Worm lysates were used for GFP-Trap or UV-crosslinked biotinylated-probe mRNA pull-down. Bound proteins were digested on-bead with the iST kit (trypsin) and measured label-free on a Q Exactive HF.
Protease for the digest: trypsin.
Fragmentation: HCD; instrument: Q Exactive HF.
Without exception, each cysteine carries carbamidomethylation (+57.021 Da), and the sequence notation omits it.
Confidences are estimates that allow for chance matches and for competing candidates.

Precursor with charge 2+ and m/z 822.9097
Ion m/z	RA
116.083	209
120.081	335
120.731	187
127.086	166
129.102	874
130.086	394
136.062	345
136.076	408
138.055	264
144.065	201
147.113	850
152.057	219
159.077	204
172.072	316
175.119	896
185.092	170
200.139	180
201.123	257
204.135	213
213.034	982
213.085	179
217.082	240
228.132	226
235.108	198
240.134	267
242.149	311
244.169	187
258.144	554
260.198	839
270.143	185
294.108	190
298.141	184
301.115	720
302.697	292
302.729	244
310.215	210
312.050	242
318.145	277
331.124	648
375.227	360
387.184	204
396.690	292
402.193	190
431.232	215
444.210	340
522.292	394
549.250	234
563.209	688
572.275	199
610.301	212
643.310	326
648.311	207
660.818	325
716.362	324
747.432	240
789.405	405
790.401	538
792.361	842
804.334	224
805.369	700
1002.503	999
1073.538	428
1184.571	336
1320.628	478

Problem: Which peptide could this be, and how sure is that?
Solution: TDNLQAPGSIKDEEK
Conf.: high

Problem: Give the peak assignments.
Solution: y(1)-H2O+ = 129.102 | y(1)-NH3+ = 130.086 | y(1)+ = 147.113 | b(2)+ = 217.082 | y(2)-H2O+ = 258.144 | b(3)+ = 331.124 | y(3)-H2O+ = 387.184 | b(4)+ = 444.210 | b(5)+ = 572.275 | b(6)+ = 643.310 | y(5)+ = 648.311 | y(9)+ = 1002.503 | y(10)+ = 1073.538 | y(11)-NH3+ = 1184.571

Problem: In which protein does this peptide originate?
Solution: Inactive angiotensin-converting enzyme-related protein (acn-1, Q18581, Caenorhabditis elegans), residues 166 to 180.

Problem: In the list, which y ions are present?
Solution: y1, y5, y9 and y10.